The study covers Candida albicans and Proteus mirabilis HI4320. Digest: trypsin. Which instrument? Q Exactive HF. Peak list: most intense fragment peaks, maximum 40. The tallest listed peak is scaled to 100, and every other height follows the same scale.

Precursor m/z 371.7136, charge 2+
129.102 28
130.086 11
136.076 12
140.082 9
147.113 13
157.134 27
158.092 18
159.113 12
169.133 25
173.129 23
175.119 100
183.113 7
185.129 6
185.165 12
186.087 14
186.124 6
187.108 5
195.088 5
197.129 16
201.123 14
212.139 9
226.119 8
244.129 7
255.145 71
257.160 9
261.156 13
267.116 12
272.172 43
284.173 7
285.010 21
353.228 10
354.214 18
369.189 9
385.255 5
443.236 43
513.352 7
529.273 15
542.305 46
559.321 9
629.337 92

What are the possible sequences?
1) ISVGNPR [0.99]

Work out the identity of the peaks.
y_1-NH3 158.092 | int. SV-CO 159.113 | a_2 173.129 | y_1 175.119 | b_2-H2O 183.113 | int. SV 187.108 | b_2 201.123 | int. SVG-H2O 226.119 | int. SVG 244.129 | y_2-NH3 255.145 | y_2 272.172 | y_3-NH3 369.189 | y_4 443.236 | y_5 542.305 | y_6 629.337